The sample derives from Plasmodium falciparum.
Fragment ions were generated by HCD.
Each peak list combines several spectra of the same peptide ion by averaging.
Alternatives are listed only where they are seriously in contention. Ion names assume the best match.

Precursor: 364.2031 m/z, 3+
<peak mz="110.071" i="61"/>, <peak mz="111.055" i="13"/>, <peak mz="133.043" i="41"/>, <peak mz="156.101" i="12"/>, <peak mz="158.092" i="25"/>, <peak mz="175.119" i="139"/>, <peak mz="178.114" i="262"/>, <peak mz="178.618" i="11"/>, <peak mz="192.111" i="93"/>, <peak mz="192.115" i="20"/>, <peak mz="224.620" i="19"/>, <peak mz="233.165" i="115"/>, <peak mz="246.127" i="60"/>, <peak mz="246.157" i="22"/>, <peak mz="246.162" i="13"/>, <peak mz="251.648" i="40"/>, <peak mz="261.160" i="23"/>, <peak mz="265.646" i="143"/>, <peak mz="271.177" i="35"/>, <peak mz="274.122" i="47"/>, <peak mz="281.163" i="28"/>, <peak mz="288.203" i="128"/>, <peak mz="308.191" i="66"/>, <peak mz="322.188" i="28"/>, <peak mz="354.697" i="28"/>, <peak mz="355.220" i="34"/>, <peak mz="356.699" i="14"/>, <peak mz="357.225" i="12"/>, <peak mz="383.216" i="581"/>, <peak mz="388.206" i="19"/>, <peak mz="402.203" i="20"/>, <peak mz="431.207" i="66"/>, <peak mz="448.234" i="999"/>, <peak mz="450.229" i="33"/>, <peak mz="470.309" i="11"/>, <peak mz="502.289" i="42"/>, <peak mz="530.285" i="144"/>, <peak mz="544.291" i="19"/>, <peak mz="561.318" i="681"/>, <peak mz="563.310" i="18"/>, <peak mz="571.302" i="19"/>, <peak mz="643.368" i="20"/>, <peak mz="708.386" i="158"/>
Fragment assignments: 175.12 = y1, 288.20 = y2, 448.23 = y3, 224.62 = y3++, 561.32 = y4, 281.16 = y4++, 708.39 = y5, 354.70 = y5++, 246.16 = b1, 383.22 = b2, 192.11 = b2++, 530.29 = b3, 265.65 = b3++, 643.37 = b4, 322.19 = b4++, 402.20 = b5++, 158.09 = y1-NH3, 271.18 = y2-NH3, 431.21 = y3-NH3, 544.29 = y4-NH3, 355.22 = a2, 502.29 = a3, 233.17 = internal FL-CO, 246.13 = internal LC[+57.0215]-CO, 261.16 = internal FL, 274.12 = internal LC[+57.0215], 110.07 = imm H, 133.04 = imm C(cam)
Proposed sequence: [+144.1021]-THFLC[+57.0215]LR
Confidence in the match: secure
Mods: an iTRAQ 4-plex tag on the N-terminus and carbamidomethylation on C5; Explained intensity: 87%; Bonds covered: 6 of 6; Stretches of unproven order: none